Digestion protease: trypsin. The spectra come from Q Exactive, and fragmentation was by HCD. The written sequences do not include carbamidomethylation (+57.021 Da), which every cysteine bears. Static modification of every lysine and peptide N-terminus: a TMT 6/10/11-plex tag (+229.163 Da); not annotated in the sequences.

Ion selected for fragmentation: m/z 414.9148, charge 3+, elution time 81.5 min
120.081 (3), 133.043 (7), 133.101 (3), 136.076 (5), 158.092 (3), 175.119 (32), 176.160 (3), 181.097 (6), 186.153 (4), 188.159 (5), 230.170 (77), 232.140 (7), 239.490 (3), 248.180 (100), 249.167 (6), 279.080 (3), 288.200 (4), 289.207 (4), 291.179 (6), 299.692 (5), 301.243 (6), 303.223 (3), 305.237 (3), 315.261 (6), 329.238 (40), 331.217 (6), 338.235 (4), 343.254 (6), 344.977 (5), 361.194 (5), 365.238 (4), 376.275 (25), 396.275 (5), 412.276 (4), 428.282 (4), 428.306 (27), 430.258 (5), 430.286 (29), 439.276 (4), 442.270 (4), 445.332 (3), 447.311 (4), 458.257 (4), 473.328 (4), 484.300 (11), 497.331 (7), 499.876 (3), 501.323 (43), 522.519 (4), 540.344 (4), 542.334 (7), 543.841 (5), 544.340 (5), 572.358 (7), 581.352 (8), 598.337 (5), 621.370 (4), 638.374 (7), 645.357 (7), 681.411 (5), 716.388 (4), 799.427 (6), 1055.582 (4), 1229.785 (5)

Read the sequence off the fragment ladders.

The precursor ion (m/z 414.9148, charge 3+) has a neutral mass of 1241.723 Da.

y series | from C-terminus | start H2O + H+ (19.018):
y1 175.119: +156.101 = R
y2 331.217: +156.098 = R
y4 501.323: +170.106 = tentatively A + V, or G + L/I, order unknown
MH+ - last y ion: 741.41 = a gap of unknown composition

Take a proton (1.007) as the start and read the b series from the N-terminus:
b1 329.238: +328.231 = V with the terminal +229.16
b2 428.306: +99.068 = V
b4 645.357: +217.051 = tentatively C(+57.02) + G, order unknown
b6 799.427: +154.070 = tentatively G + P, order unknown
From: last b ion; to: whole peptide (MH+ - H2O); difference: 425.29 = a gap of unknown composition

b 645.357 plus y 501.323 differs from the neutral mass plus two protons by 97.06 = P
b 799.427 plus y 501.323 differs from the neutral mass plus two protons by 57.01 = G
b 799.427 plus y 331.217 differs from the neutral mass plus two protons by 113.09 = L/I

These singly charged ions give only part of the sequence: VV<gap 217.051>PGLRR. L is written for L/I.

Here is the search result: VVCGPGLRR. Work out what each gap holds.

217.051 = C[Carbamidomethyl]G (calculated 217.052)
The whole peptide comes to 1241.723 Da, against 1241.723 measured.

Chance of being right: 0.99
Identified fragments:
m/z 230.170: intact tag
m/z 501.323: y_4
m/z 329.238: b_1
m/z 175.119: y_1
m/z 428.306: b_2
m/z 484.300: y_4-NH3
m/z 581.352: y_5-NH3
m/z 133.043: Imm-C(cam)
m/z 645.357: b_4
m/z 638.374: y_6-NH3
m/z 331.217: y_2
m/z 301.243: a_1
m/z 291.179: y_5-NH3²⁺
m/z 799.427: b_6
m/z 299.692: y_5²⁺
m/z 158.092: y_1-NH3